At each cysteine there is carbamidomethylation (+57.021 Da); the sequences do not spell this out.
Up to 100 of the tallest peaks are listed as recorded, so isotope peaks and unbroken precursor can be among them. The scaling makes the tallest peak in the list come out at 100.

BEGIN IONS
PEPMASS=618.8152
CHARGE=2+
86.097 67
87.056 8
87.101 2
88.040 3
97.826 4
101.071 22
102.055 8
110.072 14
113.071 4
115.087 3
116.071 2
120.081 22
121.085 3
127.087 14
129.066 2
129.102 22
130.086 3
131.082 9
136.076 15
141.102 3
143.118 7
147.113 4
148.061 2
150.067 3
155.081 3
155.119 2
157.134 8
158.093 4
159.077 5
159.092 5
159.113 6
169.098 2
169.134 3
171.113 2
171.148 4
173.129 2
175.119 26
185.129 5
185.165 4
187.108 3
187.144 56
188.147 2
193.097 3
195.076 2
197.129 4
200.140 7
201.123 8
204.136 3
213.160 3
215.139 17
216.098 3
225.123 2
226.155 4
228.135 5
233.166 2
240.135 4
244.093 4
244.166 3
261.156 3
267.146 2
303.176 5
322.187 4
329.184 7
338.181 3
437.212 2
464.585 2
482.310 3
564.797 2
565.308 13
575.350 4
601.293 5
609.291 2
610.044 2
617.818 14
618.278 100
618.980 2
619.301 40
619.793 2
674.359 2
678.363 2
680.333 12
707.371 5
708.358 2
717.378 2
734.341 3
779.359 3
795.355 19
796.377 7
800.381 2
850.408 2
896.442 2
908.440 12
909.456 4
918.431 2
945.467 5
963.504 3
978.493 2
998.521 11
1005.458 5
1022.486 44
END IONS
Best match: TLNLDDNLYR
Estimated confidence: very high
Runners-up: none found
Modifications: none; Formula: C53H85N15O19; Calculated mass: 1235.6146 Da; Precursor mass error: +1.0 ppm; Explained intensity: 40%; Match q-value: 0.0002; Measured neutral mass: 1235.616 Da; Stretches of unproven order: T1-L2, N7-L8
Assignments: 86.097 Imm-L/I | 87.056 Imm-N | 87.101 Imm-L/I 13C | 88.040 Imm-D | 136.076 Imm-Y | 158.093 y1-NH3 | 175.119 y1 | 187.144 a2 | 188.147 a2 13C | 197.129 b2-H2O | 200.140 int LN-CO | 215.139 b2 | 228.135 int LN | 329.184 b3 | 338.181 y2 | 565.308 y4 | 680.333 y5 | 795.355 y6 | 908.440 y7 | 1005.458 y8-NH3 | 1022.486 y8

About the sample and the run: The sample comes from Pseudomonas aeruginosa BWHPSA046. Experimental condition: strain: PAO1; material: total cell lysate; extract: streptavidin enrichment of desthiobiotin-clicked proteins. Proteolysis was carried out with trypsin. The measurements were made on Q Exactive Plus. The software merged each recognised isotope cluster into one peak at charge 1.